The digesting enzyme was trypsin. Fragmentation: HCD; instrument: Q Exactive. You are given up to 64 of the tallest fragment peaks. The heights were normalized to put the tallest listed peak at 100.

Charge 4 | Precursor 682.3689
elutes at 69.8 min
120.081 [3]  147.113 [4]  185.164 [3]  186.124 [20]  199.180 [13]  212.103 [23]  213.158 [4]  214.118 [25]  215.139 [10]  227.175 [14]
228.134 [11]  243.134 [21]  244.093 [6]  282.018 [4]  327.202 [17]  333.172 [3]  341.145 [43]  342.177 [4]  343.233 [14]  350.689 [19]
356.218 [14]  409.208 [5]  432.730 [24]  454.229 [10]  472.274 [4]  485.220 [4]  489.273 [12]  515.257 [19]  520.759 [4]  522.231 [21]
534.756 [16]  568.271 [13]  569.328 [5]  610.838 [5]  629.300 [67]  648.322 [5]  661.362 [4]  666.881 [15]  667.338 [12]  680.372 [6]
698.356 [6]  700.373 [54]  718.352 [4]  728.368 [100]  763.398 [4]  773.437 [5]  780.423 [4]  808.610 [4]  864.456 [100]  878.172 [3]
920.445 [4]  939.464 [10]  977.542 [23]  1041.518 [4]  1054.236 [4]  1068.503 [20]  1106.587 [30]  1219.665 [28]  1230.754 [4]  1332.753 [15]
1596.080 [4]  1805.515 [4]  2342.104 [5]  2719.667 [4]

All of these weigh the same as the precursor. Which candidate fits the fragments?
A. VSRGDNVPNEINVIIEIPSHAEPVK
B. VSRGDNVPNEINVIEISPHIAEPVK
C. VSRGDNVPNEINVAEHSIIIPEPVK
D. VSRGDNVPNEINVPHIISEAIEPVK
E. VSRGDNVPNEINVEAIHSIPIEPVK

Selected: A, VSRGDNVPNEINVIIEIPSHAEPVK.

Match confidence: 99%
Peak assignments: 147.113 [y1+]; 343.233 [y3+]; 472.274 [y4+]; 680.372 [y6+]; 864.456 [y8+]; 432.730 [y8++]; 977.542 [y9+]; 489.273 [y9++]; 1106.587 [y10+]; 1219.665 [y11+]; 1332.753 [y12+]; 666.881 [y12++]; 773.437 [y14++]; 515.257 [b5+]; 629.300 [b6+]; 728.368 [b7+]; 939.464 [b9+]; 1068.503 [b10+]; 534.756 [b10++]; 648.322 [b12++]; 700.373 [a7+]; 185.164 [int(VI-CO)]; 186.124 [int(NV-CO)]; 199.180 [int(II-CO)]; 212.103 [int(PN)]; 213.158 [int(VI)]; 214.118 [int(NV)]; 215.139 [int(EI-CO)]; 227.175 [int(II)]; 228.134 [int(IN)]; 243.134 [int(EI)]; 244.093 [int(NE)]; 327.202 [int(INV)]; 341.145 [int(PNE)]; 356.218 [int(IIE)]; 454.229 [int(PNEI)]; 522.231 [int(PSHAE)]; 568.271 [int(PNEIN)]; 667.338 [int(PNEINV)]